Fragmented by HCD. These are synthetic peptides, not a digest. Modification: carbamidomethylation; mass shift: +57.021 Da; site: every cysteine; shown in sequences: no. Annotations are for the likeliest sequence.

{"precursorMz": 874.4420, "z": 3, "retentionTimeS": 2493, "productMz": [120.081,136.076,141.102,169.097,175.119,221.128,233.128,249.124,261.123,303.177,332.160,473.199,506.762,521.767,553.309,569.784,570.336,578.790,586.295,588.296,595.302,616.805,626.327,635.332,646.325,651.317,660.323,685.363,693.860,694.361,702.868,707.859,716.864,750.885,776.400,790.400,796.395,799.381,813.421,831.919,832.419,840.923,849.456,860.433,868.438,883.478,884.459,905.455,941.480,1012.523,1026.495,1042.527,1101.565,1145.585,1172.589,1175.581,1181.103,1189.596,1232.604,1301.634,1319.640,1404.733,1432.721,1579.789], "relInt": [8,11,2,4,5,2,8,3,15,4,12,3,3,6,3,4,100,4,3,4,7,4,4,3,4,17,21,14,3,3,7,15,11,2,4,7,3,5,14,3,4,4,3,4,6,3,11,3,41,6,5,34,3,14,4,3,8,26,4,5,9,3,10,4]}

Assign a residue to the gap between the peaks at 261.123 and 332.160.
Gap 71.037: alanine (A), residue mass 71.037.

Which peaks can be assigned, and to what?
120.081 is immonium F, 136.076 is immonium Y, 141.102 is int(PA-CO), 169.097 is int(PA), 175.119 is y1+, 221.128 is int(FT-CO), 233.128 is a2+, 249.124 is int(FT), 261.123 is b2+, 303.177 is y2+, 332.160 is b3+, 506.762 is b9++, 521.767 is y10++, 553.309 is y5-NH3+, 570.336 is y5+, 586.295 is y11-H2O++, 588.296 is b10++, 595.302 is y11++, 616.805 is b11++, 651.317 is b12-H2O++, 660.323 is b12++, 685.363 is y6+, 707.859 is b13-H2O++, 716.864 is b13++, 790.400 is b14++, 796.395 is y7-NH3+, 813.421 is y7+, 831.919 is b15-H2O++, 832.419 is b15-H2O++ isotope, 840.923 is b15++, 860.433 is b16-H2O++, 868.438 is p-H2O+++, 883.478 is b8+, 884.459 is y8+, 941.480 is y9+, 1012.523 is b9+, 1026.495 is b19++, 1042.527 is y10+, 1145.585 is y21++, 1175.581 is b10+, 1181.103 is y22++, 1189.596 is y11+, 1232.604 is b11+, 1301.634 is b12-H2O+, 1319.640 is b12+, 1404.733 is a13+, 1432.721 is b13+, 1579.789 is b14+

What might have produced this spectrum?
  YPAPGRLQEYGSIFTGAQDPGLQR: confident